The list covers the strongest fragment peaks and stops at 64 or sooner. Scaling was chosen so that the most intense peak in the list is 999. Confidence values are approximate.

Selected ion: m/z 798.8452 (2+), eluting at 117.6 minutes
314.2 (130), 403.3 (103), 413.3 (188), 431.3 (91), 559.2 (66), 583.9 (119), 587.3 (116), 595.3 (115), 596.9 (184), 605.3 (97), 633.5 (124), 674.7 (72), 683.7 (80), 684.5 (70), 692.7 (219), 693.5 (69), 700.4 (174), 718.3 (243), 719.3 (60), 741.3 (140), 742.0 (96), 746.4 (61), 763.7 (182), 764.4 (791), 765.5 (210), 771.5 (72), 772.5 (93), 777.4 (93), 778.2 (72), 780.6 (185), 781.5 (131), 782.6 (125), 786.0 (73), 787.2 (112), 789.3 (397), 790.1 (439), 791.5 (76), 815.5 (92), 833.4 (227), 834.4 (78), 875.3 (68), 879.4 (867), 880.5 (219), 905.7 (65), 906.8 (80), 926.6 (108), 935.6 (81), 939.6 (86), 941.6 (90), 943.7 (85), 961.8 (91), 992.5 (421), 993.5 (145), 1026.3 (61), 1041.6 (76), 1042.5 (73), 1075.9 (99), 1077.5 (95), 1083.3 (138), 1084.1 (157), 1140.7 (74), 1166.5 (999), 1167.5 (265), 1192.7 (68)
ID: DDTVC[Propionamide]LDPFTDER (confidence 90%)
Modifications: propionamide on C5
Molecular formula: C66H101N17O27S
Calculated mass: 1595.6774 Da
Error: -0.9 ppm
Share of listed intensity explained: 58%
Bond coverage: 7 of 12
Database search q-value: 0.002
Observed mass: 1595.676 Da
Order taken from the database: D2-T3, P8-F9, T10-R13
Marked peaks:
314.2 130 b3-H2O
403.3 103 unassigned
413.3 188 unassigned
431.3 91 b4
559.2 66 unassigned
583.9 119 y9++
587.3 116 b5-H2O
595.3 115 unassigned
596.9 184 unassigned
605.3 97 b5
633.5 124 y10++
674.7 72 unassigned
683.7 80 unassigned
684.5 70 unassigned
692.7 219 unassigned
693.5 69 unassigned
700.4 174 b6-H2O
718.3 243 b6
719.3 60 b6 isotope
741.3 140 y12++
742.0 96 unassigned
746.4 61 y6-H2O
763.7 182 unassigned
764.4 791 y6
765.5 210 y6 isotope
771.5 72 unassigned
772.5 93 unassigned
777.4 93 unassigned
778.2 72 unassigned
780.6 185 unassigned
781.5 131 unassigned
782.6 125 unassigned
786.0 73 unassigned
787.2 112 unassigned
789.3 397 unassigned
790.1 439 prec-H2O++
791.5 76 unassigned
815.5 92 unassigned
833.4 227 b7
834.4 78 b7 isotope
875.3 68 unassigned
879.4 867 y7
880.5 219 y7 isotope
905.7 65 unassigned
906.8 80 unassigned
926.6 108 unassigned
935.6 81 unassigned
939.6 86 unassigned
941.6 90 unassigned
943.7 85 unassigned
961.8 91 unassigned
992.5 421 y8
993.5 145 y8 isotope
1026.3 61 unassigned
1041.6 76 unassigned
1042.5 73 unassigned
1075.9 99 unassigned
1077.5 95 b9
1083.3 138 unassigned
1084.1 157 unassigned
1140.7 74 unassigned
1166.5 999 y9
1167.5 265 y9 isotope
1192.7 68 unassigned

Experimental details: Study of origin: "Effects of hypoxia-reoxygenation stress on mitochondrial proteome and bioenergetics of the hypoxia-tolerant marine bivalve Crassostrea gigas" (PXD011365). The biological material was derived from Magallana gigas. Experimental condition: material: gill mitochondria; extract: phosphoprotein-enriched mitochondrial proteins. The protein sample was treated with trypsin for digestion. Fragmentation technique: CID. Fragment m/z values are accurate only to about 0.5.